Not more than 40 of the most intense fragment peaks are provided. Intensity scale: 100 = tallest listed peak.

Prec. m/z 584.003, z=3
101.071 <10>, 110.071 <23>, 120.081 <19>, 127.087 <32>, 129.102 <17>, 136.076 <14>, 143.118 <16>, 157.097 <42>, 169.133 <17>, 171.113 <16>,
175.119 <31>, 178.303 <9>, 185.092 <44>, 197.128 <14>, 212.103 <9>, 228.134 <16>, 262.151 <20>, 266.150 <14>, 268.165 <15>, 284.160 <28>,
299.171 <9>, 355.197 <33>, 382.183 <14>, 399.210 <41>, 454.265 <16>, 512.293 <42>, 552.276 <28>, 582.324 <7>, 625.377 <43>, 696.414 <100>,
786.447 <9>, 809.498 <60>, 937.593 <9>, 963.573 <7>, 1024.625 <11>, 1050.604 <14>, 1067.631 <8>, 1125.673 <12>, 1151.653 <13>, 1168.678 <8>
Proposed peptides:
1. SPVAVQTSK(carb)IALIHSR, probability 85%
Mods: carbamylation on K9
Formula: C76H132N24O23
Monoisotopic mass: 1748.9897 Da
Intensity explained: 81%
Backbone bonds with an ion: 13 of 15
From protein: Delta(3,5)-Delta(2,4)-dienoyl-CoA isomerase, mitochondrial (O3P69_019422, A0AAW0SZT9)
Organism: Scylla paramamosain
Neutral mass: 1748.987 Da
Labelled peaks:
ion	m/z
imm(Q)	101.07
imm(H)	110.07
internal VA-CO	143.12
a2	157.10
internal PV-CO	169.13
internal VA	171.11
y1	175.12
b2	185.09
internal PV	197.13
internal VQ	228.13
y2	262.15
b3-H2O	266.15
internal PVA	268.17
b3	284.16
internal AVQ	299.17
b4	355.20
y3-NH3	382.18
y3	399.21
b5	454.27
y4	512.29
b6	582.32
y5	625.38
y6	696.41
y7	809.50
y8-NH3	963.57
y9-NH3	1050.60
y9	1067.63
y10-NH3	1151.65
y10	1168.68

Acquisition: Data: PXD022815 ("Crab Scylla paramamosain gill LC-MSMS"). Sample from Scylla paramamosain. Digestion was done with trypsin. Acquisition details: instrument Orbitrap Fusion Lumos, fragmentation HCD.